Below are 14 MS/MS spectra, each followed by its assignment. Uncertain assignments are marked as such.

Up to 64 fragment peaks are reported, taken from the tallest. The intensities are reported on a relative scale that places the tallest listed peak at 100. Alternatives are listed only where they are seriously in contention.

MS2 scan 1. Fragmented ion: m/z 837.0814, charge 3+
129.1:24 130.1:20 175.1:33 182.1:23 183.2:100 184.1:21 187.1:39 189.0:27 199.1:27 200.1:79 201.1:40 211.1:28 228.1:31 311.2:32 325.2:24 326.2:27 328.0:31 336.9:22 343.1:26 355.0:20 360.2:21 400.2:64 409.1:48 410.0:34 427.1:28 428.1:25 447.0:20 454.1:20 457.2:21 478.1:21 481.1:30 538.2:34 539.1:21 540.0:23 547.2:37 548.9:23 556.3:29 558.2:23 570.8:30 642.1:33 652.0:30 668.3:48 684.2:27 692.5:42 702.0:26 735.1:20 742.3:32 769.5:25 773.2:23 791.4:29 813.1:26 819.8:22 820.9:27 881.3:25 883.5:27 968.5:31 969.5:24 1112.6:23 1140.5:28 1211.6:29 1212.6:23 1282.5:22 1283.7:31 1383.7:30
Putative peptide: QVDTEEAGVVTAATASNVKAS[Phospho]PKR, probability 0.95
Formula: C101H174N31O41P | Error: +0.1 ppm | Share of listed intensity explained: 35% | Protein: PC4 and SFRS1-interacting protein (Psip1, Q812D1) | Taxon: Rattus norvegicus
Fragment ions: 200.1 (a2) | 400.2 (y3) | 668.3 (y6-98) | 692.5 (y14-98^2) | 642.1 (y13-98^2) | 175.1 (y1) | 228.1 (b2) | 968.5 (y9-98) | 570.8 (y11-98^2 or y18-98^3) | 556.3 (b5-17) | 427.1 (b4-17) | 1140.5 (y11-98) | 211.1 (b2-17) | 326.2 (b3-17) | 684.2 (b6-18) | 343.1 (b3) | 969.5 (y9-98 iso1) | 325.2 (b3-18) | 773.2 (b7) | 1112.6 (b11-17)

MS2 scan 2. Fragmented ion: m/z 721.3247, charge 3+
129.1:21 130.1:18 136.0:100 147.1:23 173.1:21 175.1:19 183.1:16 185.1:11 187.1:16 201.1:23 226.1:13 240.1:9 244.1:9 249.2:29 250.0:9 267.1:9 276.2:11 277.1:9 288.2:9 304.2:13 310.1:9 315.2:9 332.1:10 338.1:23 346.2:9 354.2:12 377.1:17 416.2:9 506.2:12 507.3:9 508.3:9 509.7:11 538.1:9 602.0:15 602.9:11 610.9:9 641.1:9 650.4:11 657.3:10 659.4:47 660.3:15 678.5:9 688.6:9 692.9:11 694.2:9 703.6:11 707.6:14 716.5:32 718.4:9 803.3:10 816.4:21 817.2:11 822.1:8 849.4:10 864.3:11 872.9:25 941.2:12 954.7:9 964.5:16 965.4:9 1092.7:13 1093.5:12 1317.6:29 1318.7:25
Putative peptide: ACYLS[Phospho]INPQKDETLETEK, probability 0.55; else ACY[Phospho]LSINPQKDETLETEK, probability 0.45
These differ only in where the modification sits.
Protein: Alpha-centractin (Actr1a, P85515) | Taxon: Rattus norvegicus
Fragment ions (top candidate): 136.0 (Imm-Y) | 659.4 (y11^2) | 716.5 (y12^2) | 1317.6 (y11) | 1318.7 (y11 iso1) | 338.1 (b3) | 147.1 (y1) | 129.1 (y1-18) | 175.1 (b2) | 377.1 (y3) | 964.5 (y8) | 1092.7 (y9) | 506.2 (y4) | 276.2 (y2) | 849.4 (y7) | 657.3 (b11^2) | 610.9 (y10^2) | 310.1 (a3 or y5^2) | 965.4 (y8 iso1)

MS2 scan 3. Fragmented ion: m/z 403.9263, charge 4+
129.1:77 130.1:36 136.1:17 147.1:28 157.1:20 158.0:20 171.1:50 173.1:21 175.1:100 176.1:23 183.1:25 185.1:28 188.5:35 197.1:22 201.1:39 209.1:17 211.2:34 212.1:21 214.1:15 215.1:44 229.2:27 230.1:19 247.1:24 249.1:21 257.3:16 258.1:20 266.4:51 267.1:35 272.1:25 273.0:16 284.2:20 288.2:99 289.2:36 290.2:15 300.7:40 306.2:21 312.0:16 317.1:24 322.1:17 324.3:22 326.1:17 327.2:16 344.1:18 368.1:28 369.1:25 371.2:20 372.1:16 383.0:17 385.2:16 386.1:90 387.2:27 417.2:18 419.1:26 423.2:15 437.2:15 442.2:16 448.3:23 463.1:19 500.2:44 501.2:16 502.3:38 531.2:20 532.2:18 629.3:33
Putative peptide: no reliable match

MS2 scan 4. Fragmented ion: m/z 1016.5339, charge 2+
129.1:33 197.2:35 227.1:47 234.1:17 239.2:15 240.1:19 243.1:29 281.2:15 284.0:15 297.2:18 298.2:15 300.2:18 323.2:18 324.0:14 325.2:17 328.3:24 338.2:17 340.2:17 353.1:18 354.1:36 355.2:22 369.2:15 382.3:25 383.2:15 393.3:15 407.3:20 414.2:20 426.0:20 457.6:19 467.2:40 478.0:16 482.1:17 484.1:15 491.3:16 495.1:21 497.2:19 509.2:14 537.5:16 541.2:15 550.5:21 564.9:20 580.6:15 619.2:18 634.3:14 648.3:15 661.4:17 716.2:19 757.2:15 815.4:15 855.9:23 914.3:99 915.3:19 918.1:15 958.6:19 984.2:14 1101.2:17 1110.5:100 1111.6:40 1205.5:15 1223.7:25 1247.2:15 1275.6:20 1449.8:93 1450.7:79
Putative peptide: no reliable match

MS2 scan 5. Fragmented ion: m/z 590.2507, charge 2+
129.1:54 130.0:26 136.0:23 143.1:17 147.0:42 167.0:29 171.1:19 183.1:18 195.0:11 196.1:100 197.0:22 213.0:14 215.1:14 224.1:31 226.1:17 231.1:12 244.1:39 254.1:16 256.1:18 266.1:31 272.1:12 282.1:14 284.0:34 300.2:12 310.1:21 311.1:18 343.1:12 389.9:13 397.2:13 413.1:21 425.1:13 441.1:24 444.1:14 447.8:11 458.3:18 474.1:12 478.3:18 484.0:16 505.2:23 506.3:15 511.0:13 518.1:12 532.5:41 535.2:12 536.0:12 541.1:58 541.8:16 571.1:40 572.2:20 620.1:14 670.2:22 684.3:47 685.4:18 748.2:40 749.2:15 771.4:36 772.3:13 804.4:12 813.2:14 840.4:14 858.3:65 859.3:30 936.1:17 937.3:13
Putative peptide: GS[Phospho]PSTVSSSYK, probability 0.98
Formula: C46H75N12O22P | Error: +1.0 ppm | Share of listed intensity explained: 32% | Protein: Neurofilament medium polypeptide (Nefm, P12839) | Taxon: Rattus norvegicus
Fragment ions: 858.3 (y8) | 541.1 (parent-98^2) | 129.1 (y1-18) | 147.0 (y1) | 571.1 (y5) | 771.4 (y7) | 224.1 (b3-98) | 859.3 (y8 iso1) | 136.0 (Imm-Y) | 670.2 (y6) | 310.1 (y2) | 572.2 (y5 iso1) | 478.3 (y9^2) | 397.2 (y3)

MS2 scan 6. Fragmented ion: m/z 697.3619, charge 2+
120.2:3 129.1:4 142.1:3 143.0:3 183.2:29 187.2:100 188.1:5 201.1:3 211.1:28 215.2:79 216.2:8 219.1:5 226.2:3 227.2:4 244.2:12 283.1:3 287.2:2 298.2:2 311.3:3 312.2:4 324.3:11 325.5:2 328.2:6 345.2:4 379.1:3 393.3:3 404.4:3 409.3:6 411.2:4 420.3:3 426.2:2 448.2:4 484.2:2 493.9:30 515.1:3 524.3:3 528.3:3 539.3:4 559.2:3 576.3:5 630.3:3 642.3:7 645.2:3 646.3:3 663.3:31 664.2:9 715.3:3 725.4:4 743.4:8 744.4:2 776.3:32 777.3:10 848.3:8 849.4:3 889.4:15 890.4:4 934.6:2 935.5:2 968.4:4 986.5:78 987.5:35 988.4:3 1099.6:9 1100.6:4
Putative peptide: T[Phospho]IIPLISQCTPK, probability 0.99
Formula: C59H105N14O20PS | Error: +0.3 ppm | Share of listed intensity explained: 45% | Protein: Malate dehydrogenase, mitochondrial (Mdh2, P04636) | Taxon: Rattus norvegicus
Fragment ions: 986.5 (y9) | 987.5 (y9 iso1) | 776.3 (y7) | 663.3 (y6) | 493.9 (y9^2) | 889.4 (y8) | 244.2 (y2) | 777.3 (y7 iso1) | 1099.6 (y10) | 664.2 (y6 iso1) | 328.2 (y3-17) | 576.3 (y5) | 448.2 (y4) | 345.2 (y3) | 1100.6 (y10 iso1) | 890.4 (y8 iso1) | 227.2 (y2-17) | 129.1 (y1-18) | 968.4 (y9-18) | 646.3 (y6-17) | 559.2 (y5-17) | 226.2 (y2-18)

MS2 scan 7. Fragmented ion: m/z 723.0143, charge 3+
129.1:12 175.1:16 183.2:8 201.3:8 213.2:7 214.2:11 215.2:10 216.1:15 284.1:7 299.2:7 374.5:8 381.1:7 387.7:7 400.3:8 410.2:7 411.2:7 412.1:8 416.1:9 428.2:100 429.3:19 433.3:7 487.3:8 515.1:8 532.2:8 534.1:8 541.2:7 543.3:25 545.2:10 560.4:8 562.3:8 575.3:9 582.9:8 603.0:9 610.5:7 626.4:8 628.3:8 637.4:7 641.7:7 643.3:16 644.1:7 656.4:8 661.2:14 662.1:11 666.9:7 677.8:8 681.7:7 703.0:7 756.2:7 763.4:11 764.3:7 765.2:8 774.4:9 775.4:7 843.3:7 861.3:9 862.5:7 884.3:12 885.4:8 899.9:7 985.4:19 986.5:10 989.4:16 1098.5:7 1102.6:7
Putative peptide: KACADATLSQIT[Phospho]NNIDPVGR, probability 0.80; else KACADATLS[Phospho]QITNNIDPVGR, probability 0.20
These differ only in where the modification sits.
Protein: Guanine nucleotide-binding protein G(I)/G(S)/G(T) subunit beta-1 (Gnb1, P54311) | Taxon: Rattus norvegicus
Fragment ions (top candidate): 428.2 (y4) | 543.3 (y5) | 429.3 (y4 iso1) | 643.3 (b7-18) | 989.4 (b10) | 175.1 (y1) | 661.2 (b7) | 884.3 (y8 or y17-98^2) | 861.3 (b9) | 774.4 (b8) | 183.2 (b2-17) | 532.2 (a6) | 560.4 (b6) | 656.4 (y6) | 1102.6 (b11) | 843.3 (b9-18) | 387.7 (b8^2)

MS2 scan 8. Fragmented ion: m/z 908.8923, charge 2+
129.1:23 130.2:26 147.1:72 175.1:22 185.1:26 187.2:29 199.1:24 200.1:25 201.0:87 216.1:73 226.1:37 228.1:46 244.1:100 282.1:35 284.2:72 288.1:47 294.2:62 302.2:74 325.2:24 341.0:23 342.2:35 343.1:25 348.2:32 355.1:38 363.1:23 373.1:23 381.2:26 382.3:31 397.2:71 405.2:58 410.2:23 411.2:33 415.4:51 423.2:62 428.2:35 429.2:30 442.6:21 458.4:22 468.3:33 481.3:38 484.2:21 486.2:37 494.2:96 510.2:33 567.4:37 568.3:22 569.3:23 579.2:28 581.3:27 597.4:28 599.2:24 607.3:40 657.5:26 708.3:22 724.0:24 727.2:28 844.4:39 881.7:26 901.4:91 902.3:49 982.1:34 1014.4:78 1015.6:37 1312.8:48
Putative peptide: NEVNTM[Oxidation]LGQST[Phospho]EELR, probability 0.80; else NEVNTM[Oxidation]LGQS[Phospho]TEELR, probability 0.20
These differ only in where the modification sits.
Protein: Apolipoprotein E (Apoe, P02650) | Taxon: Rattus norvegicus
Fragment ions (top candidate): 244.1 (b2) | 901.4 (y8-98) | 1014.4 (y9-98) | 216.1 (a2) | 902.3 (y8-98 iso1) | 288.1 (y2) | 844.4 (y7-98) | 226.1 (b2-18) | 1015.6 (y9-98 iso1) | 727.2 (y5) | 581.3 (y10-98^2) | 325.2 (b3-18) | 175.1 (y1)

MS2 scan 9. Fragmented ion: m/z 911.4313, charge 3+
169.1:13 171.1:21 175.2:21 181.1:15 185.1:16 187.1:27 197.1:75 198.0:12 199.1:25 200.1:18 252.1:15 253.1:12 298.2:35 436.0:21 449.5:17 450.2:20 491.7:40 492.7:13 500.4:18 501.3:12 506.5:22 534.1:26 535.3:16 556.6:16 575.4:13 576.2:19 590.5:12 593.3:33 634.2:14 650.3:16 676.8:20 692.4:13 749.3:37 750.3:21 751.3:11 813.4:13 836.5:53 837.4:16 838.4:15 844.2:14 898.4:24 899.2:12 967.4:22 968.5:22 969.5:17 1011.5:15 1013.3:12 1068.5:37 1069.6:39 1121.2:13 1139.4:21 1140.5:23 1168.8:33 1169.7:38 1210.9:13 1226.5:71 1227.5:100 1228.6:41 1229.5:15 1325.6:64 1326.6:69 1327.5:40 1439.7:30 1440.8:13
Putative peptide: unidentified

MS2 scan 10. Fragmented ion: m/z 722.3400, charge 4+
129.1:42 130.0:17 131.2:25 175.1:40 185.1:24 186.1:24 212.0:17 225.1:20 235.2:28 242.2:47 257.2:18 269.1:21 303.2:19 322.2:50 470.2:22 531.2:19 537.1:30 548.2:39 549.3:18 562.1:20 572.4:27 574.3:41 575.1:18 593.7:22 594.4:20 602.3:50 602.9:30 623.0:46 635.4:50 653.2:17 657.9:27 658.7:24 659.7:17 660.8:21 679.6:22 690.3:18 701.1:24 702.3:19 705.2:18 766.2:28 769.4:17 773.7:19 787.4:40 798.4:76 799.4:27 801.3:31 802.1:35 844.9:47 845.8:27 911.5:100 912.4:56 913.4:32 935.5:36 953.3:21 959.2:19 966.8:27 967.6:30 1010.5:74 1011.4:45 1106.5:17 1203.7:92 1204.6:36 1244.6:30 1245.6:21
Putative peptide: KKNVTES[Phospho]PSFSAGDNPHVLYSPEFR, probability 0.50; else KKNVTESPS[Phospho]FSAGDNPHVLYSPEFR, probability 0.30; else KKNVT[Phospho]ESPSFSAGDNPHVLYSPEFR, probability 0.10; else KKNVTESPSFS[Phospho]AGDNPHVLYSPEFR, probability 0.05
These differ only in where the modification sits.
Protein: Myelin-associated glycoprotein (Mag, P07722) | Taxon: Rattus norvegicus
Fragment ions (top candidate): 911.5 (y7) | 798.4 (y6) | 1010.5 (y8) | 912.4 (y7 iso1) | 635.4 (y5) | 322.2 (y2) | 844.9 (y15^2) | 623.0 (y10^2) | 1011.4 (y8 iso1) | 129.1 (b2^2) | 574.3 (y9^2) | 175.1 (y1) | 801.3 (y14^2) | 1244.6 (y10) | 766.2 (y13^2) | 799.4 (y6 iso1) | 470.2 (b4) | 1245.6 (y10 iso1) | 531.2 (y4-17) | 257.2 (b2) | 769.4 (b7-98)

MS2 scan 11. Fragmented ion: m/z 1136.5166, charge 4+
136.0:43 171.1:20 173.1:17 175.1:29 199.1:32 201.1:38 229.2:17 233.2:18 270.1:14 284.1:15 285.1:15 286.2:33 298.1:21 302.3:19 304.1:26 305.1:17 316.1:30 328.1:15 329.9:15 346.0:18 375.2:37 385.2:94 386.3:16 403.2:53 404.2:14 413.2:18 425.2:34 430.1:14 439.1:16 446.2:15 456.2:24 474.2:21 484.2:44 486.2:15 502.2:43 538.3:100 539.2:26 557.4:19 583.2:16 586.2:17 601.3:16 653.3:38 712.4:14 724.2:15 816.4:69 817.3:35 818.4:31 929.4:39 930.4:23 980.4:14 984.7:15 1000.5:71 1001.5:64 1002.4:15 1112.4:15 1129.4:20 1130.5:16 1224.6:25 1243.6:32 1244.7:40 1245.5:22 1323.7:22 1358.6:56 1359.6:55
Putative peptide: unassigned

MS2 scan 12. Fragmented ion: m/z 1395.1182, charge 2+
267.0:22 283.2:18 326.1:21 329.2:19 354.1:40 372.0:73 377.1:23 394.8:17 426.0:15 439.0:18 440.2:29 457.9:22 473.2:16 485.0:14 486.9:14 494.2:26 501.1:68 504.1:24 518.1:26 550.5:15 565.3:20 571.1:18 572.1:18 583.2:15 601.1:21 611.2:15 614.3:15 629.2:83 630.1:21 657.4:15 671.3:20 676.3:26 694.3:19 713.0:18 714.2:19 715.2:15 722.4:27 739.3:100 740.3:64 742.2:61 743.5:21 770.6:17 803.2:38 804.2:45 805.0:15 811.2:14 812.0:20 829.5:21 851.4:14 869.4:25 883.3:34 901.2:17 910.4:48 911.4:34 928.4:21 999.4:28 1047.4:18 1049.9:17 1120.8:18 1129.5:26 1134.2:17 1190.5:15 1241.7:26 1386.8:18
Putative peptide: none found

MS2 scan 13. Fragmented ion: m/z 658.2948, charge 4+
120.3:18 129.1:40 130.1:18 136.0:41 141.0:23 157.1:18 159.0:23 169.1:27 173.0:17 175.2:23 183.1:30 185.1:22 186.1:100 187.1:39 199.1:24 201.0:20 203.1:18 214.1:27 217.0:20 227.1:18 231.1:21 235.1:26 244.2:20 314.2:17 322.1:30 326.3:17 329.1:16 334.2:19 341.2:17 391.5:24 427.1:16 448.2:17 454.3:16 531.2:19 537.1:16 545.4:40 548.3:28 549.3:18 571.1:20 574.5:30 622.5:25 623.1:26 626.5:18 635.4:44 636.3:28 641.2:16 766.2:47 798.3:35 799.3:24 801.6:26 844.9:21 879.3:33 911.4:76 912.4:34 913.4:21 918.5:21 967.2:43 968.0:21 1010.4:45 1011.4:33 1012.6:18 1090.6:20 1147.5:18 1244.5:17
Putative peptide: NVTES[Phospho]PSFSAGDNPHVLYSPEFR, probability 0.75; else NVTESPS[Phospho]FSAGDNPHVLYSPEFR, probability 0.15; else NVT[Phospho]ESPSFSAGDNPHVLYSPEFR, probability 0.05
These differ only in where the modification sits.
Protein: Myelin-associated glycoprotein (Mag, P07722) | Taxon: Rattus norvegicus
Fragment ions (top candidate): 186.1 (a2) | 911.4 (y7) | 766.2 (y13^2) | 1010.4 (y8 or y18^2) | 635.4 (y5) | 136.0 (Imm-Y) | 798.3 (y6) | 912.4 (y7 iso1) | 322.1 (y2) | 548.3 (y4) | 214.1 (b2) | 801.6 (y14^2) | 175.2 (y1) | 844.9 (y15^2) | 918.5 (y16^2) | 1090.6 (b20^2) | 531.2 (y4-17) | 157.1 (y1-18) | 1147.5 (y9) | 1244.5 (y10 or a12) | 427.1 (b4-17)

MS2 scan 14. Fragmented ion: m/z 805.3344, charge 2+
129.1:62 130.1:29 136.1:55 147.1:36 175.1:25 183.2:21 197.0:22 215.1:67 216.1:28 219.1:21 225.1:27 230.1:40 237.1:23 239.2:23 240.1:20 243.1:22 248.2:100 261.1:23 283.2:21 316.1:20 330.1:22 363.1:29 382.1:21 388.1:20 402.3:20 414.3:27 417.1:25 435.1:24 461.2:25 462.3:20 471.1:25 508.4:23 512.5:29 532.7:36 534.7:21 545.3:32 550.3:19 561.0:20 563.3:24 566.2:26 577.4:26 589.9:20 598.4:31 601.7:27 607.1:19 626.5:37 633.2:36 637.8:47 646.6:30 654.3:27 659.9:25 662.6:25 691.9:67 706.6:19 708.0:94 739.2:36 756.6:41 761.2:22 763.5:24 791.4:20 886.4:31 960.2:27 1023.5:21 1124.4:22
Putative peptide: EIYT[Phospho]HFTCATDTK, probability 0.95
Formula: C67H101N16O26PS | Error: +0.7 ppm | Share of listed intensity explained: 35%
Fragment ions: 248.2 (y2) | 215.1 (a2) | 691.9 (y12-98^2) | 129.1 (y1-18) | 136.1 (Imm-Y) | 756.6 (parent-98^2) | 633.2 (b11-98^2) | 739.2 (y7) | 147.1 (y1) | 886.4 (y8) | 363.1 (y3) | 512.5 (y9^2) | 225.1 (b2-18) | 243.1 (b2) | 1023.5 (y9) | 388.1 (b3-18)

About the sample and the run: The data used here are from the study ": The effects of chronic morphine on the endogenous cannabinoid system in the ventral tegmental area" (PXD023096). Source organism: Rattus norvegicus. The mass spectrometer used for acquisition was Orbitrap Fusion Lumos. Fragment masses are of low resolution, good to about 0.5 m/z.